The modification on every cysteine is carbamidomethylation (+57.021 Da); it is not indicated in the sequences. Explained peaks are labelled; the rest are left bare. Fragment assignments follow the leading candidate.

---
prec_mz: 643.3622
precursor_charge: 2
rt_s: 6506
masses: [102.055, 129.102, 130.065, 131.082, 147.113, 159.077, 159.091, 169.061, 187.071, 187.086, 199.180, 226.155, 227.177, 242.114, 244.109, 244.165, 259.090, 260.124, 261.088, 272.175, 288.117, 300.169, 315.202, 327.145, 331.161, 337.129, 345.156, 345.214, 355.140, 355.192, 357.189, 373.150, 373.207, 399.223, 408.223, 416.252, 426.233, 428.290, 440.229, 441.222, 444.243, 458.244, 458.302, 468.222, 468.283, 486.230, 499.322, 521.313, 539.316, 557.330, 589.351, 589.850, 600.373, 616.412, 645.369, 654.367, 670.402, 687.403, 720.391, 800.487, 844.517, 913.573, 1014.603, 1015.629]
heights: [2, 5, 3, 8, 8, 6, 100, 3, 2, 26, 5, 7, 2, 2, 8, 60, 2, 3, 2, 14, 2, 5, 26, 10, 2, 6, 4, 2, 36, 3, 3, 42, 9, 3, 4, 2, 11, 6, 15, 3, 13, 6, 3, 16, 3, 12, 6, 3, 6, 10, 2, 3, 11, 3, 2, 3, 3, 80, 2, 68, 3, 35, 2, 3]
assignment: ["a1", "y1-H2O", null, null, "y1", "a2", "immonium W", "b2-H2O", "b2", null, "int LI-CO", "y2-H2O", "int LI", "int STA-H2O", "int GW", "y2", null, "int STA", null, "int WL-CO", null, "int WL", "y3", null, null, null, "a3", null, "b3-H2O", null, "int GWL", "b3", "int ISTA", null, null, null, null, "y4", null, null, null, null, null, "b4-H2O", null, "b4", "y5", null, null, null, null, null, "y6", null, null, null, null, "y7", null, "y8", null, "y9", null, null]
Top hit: EGWLISTALAPK, high
Calculated monoisotopic mass: 1284.7078 Da | Precursor mass error: +1.6 ppm | Share of listed intensity explained: 77% | Bond coverage: 10 of 11 | Protein match: Spore peptidoglycan hydrolase (BATR1942_18690, A0ABN3ZFU9) | Residues: 236-247 | Organism: Bacillus atrophaeus | Order taken from the database: E1-G2

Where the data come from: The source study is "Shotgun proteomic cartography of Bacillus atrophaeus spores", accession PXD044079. Material from Bacillus atrophaeus ATCC 9372 was analysed. Recorded for this sample: strain: ATCC 9372; material: spores; extract: SDS-PAGE single band, trypsin digest. Digested with trypsin. Acquisition was done on Q Exactive HF.